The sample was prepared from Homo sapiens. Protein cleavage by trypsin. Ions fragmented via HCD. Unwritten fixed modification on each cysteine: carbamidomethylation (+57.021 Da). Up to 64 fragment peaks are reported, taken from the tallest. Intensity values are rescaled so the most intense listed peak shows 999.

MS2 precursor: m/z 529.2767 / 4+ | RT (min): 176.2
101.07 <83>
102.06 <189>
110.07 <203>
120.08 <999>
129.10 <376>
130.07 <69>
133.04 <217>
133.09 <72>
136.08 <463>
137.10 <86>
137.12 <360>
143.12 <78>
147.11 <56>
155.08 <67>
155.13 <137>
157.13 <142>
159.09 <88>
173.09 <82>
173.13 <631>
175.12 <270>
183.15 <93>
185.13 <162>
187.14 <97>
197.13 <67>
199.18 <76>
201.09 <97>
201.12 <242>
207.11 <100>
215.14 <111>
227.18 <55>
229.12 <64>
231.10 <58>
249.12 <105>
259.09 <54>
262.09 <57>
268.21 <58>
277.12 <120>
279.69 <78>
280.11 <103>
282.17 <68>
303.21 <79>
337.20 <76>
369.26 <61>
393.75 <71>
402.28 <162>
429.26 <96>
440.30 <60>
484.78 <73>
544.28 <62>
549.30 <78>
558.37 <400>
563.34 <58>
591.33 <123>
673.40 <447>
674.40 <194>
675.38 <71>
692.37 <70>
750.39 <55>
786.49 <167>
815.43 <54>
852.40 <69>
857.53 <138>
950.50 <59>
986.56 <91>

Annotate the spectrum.
175.12 is y1 +R, 303.21 is y2 +K, 402.28 is y3 +V, 558.37 is y5 +GV, 279.69 is y5^2, 673.40 is y6 +D, 337.20 is y6^2, 786.49 is y7 +L, 393.75 is y7^2, 857.53 is y8 +A, 429.26 is y8^2, 986.56 is y9 +E, 591.33 is b4, 692.37 is b5 +T, 852.40 is b6 +C, 484.78 is y9-18^2, 549.30 is y10-18^2, 563.34 is a4, 157.13 is int. AL-28, 173.09 is int. EA-28, 185.13 is int. AL, 187.14 is int. LT-28, 197.13 is int. LT-18, 201.09 is int. EA, 201.12 is int. LD-28, 215.14 is int. LT, 229.12 is int. LD, 231.10 is int. EE-28, 249.12 is int. FE-28, 259.09 is int. EE, 262.09 is int. TC, 277.12 is int. FE, 102.06 is Imm-E, 120.08 is Imm-F, 133.04 is Imm-C(cam), 136.08 is Imm-Y, 159.09 is Imm-W

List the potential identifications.
KYWLTCFEEALDGVVKR (prob. 0.99)

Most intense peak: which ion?
The ion Imm-F accounts for m/z 120.08: the immonium ion of phenylalanine.

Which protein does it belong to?
4'-phosphopantetheine phosphatase (PANK4, Q9NVE7), residues 446 to 462.